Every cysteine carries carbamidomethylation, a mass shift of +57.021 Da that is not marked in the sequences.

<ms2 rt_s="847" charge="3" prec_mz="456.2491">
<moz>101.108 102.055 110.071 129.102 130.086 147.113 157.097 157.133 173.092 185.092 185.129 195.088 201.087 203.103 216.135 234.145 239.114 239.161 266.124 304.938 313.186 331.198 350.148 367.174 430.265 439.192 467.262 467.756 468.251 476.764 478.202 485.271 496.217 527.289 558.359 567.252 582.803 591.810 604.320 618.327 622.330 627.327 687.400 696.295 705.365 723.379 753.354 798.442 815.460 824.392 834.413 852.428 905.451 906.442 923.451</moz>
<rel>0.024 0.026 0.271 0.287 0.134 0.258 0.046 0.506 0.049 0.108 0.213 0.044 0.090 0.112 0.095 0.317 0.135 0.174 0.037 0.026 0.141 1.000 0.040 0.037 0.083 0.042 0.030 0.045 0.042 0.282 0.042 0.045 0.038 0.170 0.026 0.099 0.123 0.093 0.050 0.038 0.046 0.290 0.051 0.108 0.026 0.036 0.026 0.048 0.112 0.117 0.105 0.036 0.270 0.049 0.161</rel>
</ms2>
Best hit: LAETHQEKVPSK
Confidence: 99%
Modifications: none; Molecular formula: C59H99N17O20; Monoisotopic mass: 1365.7252 Da; Precursor mass error: +0.2 ppm; Matched intensity: 77%; Bonds covered: 11 of 11; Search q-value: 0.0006; Peptide ends: one end was not made by the enzyme; Stretches of unproven order: none
Ions assigned: 101.108 immonium K, 102.055 immonium E, 110.071 immonium H, 129.102 y1-H2O, 130.086 y1-NH3, 147.113 y1, 157.097 y3-H2O++, 157.133 a2, 173.092 int AE-CO, 185.092 int PS, 185.129 b2, 201.087 int AE, 216.135 y2-H2O, 234.145 y2, 239.114 int TH, 266.124 int HQ, 313.186 y3-H2O, 331.198 y3, 367.174 int THQ, 430.265 y4, 439.192 int AETH, 467.756 y8-H2O++, 468.251 y8-NH3++, 476.764 y8++, 485.271 int QEKV, 496.217 int ETHQ, 527.289 y9++, 558.359 y5, 582.803 y10-H2O++, 591.810 y10++, 618.327 y11-H2O++, 627.327 y11++, 687.400 y6, 798.442 y7-NH3, 815.460 y7

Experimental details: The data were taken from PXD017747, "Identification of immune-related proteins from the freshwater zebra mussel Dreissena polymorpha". Origin (species): Dreissena polymorpha. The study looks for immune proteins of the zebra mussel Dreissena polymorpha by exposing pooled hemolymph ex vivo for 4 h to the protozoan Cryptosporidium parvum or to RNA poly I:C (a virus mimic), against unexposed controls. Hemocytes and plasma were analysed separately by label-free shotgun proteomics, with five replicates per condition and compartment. Protease used: trypsin. Spectra from Q Exactive HF.